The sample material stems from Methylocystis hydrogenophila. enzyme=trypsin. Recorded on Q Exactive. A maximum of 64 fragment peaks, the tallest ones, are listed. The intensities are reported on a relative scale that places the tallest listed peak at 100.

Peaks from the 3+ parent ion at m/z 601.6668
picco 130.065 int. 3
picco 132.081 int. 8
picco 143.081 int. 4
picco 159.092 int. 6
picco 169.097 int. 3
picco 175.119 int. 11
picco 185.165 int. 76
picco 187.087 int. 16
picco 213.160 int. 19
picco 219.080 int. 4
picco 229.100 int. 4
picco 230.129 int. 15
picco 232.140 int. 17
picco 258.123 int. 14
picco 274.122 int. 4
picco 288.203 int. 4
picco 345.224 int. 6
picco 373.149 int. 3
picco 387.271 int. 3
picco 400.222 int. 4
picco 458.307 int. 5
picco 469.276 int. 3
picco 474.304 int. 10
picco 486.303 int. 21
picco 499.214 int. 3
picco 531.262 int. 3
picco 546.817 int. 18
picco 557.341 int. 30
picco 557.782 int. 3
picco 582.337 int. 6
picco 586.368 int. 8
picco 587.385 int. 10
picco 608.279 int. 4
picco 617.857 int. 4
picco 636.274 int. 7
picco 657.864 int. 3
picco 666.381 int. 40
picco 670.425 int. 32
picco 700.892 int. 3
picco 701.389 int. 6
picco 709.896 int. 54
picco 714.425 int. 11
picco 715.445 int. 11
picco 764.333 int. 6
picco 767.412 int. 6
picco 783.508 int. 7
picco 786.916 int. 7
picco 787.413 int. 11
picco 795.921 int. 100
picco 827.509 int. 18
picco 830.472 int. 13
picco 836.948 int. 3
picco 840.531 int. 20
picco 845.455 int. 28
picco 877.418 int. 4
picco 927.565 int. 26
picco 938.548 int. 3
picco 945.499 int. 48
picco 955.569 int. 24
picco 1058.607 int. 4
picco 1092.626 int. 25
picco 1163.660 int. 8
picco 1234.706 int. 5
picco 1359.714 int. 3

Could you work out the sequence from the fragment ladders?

The precursor appears at m/z 601.6668 with charge 3+; its neutral mass is 1801.979 Da.

The y series goes from the C-terminus, and its starting value is water plus a proton (19.018):
y1 175.119: +156.101 = R
y2 232.140: +57.021 = G
y3 345.224: +113.084 = L/I
y4 458.307: +113.083 = L/I
y5 586.368: +128.061 = Q
y6 714.425: +128.057 = Q
y7 827.509: +113.084 = L/I
y8 955.569: +128.060 = Q
y9 1092.626: +137.057 = H
y10 1163.660: +71.034 = A
y11 1234.706: +71.046 = A
From the end of the y ladder to the whole peptide (MH+): 568.28 = unidentified residues

Together the steps give <gap 568.28>AAHQLQQLLGR, with each open stretch written as its mass. Leu and Ile weigh the same, so both are written L.

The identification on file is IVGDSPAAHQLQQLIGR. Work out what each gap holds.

IVGDSP weighs 568.286, for the gap of 568.28.
Calculated mass 1801.980 Da; observed 1801.979 Da.

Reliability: 0.99
Peak annotations: 175.119 = y1; 232.140 = y2; 345.224 = y3; 458.307 = y4; 586.368 = y5; 714.425 = y6; 827.509 = y7; 955.569 = y8; 1092.626 = y9; 546.817 = y9^2+; 1163.660 = y10; 582.337 = y10^2+; 1234.706 = y11; 617.857 = y11^2+; 666.381 = y12^2+; 709.896 = y13^2+; 767.412 = y14^2+; 795.921 = y15^2+; 845.455 = y16^2+; 213.160 = b2; 938.548 = y8-17; 657.864 = y12-17^2+; 700.892 = y13-18^2+; 701.389 = y13-17^2+; 786.916 = y15-18^2+; 787.413 = y15-17^2+; 836.948 = y16-17^2+; 185.165 = a2; 143.081 = AA internal; 169.097 = PA internal